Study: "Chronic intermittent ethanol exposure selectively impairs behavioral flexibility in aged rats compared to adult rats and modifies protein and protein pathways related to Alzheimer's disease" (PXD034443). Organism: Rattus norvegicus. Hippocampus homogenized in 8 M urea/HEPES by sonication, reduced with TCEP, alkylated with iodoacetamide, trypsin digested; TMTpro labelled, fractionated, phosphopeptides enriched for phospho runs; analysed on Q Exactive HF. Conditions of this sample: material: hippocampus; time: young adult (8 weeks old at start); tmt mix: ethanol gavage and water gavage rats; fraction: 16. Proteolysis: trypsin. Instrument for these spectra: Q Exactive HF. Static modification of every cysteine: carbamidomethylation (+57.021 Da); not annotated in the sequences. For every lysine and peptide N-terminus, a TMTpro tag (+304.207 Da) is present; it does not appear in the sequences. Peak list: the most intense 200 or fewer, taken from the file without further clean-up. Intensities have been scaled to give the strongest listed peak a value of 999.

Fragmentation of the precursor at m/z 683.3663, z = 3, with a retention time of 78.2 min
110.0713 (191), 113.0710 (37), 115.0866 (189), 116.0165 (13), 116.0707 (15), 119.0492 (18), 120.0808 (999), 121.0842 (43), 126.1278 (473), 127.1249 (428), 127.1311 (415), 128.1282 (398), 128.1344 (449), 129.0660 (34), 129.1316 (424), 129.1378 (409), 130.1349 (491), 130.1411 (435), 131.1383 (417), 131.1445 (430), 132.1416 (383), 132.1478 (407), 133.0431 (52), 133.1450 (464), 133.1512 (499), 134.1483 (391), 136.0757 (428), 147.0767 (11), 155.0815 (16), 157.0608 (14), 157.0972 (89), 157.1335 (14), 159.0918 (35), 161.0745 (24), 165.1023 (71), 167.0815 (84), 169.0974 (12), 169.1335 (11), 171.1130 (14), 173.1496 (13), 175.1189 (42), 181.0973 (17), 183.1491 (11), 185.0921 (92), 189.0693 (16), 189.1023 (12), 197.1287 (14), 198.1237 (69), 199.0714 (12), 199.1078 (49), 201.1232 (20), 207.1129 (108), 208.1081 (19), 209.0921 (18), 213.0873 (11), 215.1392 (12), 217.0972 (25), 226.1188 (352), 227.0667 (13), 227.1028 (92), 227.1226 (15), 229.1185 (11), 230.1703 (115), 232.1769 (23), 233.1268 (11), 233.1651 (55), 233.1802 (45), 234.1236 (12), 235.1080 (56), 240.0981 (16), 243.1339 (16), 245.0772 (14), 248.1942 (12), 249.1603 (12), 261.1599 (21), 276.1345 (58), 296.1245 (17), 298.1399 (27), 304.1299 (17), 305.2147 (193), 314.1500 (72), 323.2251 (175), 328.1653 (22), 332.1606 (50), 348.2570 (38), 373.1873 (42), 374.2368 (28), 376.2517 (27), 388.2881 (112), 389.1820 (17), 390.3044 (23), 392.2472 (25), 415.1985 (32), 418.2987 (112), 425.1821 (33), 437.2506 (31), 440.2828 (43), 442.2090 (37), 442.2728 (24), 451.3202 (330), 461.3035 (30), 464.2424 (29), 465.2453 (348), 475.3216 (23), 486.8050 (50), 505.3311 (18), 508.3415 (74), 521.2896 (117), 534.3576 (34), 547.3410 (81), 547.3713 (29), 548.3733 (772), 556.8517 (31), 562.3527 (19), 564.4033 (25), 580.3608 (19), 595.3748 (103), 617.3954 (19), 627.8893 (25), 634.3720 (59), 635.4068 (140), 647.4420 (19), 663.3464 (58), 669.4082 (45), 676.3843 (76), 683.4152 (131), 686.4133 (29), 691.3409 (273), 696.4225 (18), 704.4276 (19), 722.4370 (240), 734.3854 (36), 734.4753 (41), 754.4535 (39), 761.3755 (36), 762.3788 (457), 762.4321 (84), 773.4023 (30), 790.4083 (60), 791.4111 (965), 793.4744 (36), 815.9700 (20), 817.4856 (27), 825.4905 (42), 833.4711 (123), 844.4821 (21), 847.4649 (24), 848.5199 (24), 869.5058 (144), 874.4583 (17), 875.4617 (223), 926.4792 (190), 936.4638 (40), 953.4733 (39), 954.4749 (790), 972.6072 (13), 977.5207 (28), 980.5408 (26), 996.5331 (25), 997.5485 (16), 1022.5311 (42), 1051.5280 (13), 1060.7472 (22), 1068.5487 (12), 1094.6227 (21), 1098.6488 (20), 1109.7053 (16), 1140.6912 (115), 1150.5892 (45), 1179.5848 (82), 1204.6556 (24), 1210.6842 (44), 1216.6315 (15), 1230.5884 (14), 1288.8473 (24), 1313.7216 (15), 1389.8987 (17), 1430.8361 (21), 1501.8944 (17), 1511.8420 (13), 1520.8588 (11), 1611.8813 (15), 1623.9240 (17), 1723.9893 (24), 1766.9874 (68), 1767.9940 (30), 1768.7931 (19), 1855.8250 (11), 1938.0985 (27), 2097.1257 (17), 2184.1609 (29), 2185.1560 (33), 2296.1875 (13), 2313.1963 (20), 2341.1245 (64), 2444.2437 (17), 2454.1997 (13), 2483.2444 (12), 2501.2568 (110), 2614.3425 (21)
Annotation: y1 = 451.3202 | y2 = 548.3733 | y3 = 635.4068 | y4 = 722.4370 | y5 = 869.5058 | y7 = 1094.6227 | b1 = 418.2987 | b2 = 547.3410 | b3 = 676.3843 | b4 = 791.4111 | b5 = 954.4749 | b6 = 1051.5280 | b7 = 1179.5848 | y3-H2O = 617.3954 | y4-H2O = 704.4276 | y6-NH3 = 980.5408 | b4-H2O = 773.4023 | b5-H2O = 936.4638 | a1 = 390.3044 | a5 = 926.4792 | int. SP-CO = 157.0972 | int. SP-H2O = 167.0815 | int. SP = 185.0921 | int. PQ-CO = 198.1237 | int. FS-CO = 207.1129 | int. FS-H2O = 217.0972 | int. PQ = 226.1188 | int. ED-H2O = 227.0667 | int. FS = 235.1080 | int. ED = 245.0772 | int. QF = 276.1345 | int. PQF = 373.1873 | int. YPQ = 389.1820 | imm. F = 120.0808 | imm. Y = 136.0757 | intact tag = 305.2147 | reporter ion = 126.1278 | reporter ion = 127.1249 | reporter ion = 127.1311 | reporter ion = 128.1282 | reporter ion = 128.1344 | reporter ion = 129.1316 | reporter ion = 129.1378 | reporter ion = 130.1349 | reporter ion = 130.1411 | reporter ion = 131.1383 | reporter ion = 131.1445 | reporter ion = 132.1416 | reporter ion = 132.1478 | reporter ion = 133.1450 | reporter ion = 133.1512 | reporter ion = 134.1483 | imm. F iso1 = 121.0842 | int. PQ iso1 = 227.1226
Interpretation: LEEDYPQFSSPK
Confidence: near certain, 99%
Modifications: only the fixed ones; Elemental formula: C81[13C]14H144N16[15N]4O29; Theoretical neutral mass: 2047.0759 Da; Mass error: +0.6 ppm; Matched intensity: 68%; Cleavages seen: 11 of 11; Organism: Rattus norvegicus; Neutral mass: 2047.077 Da; Stretches of unproven order: none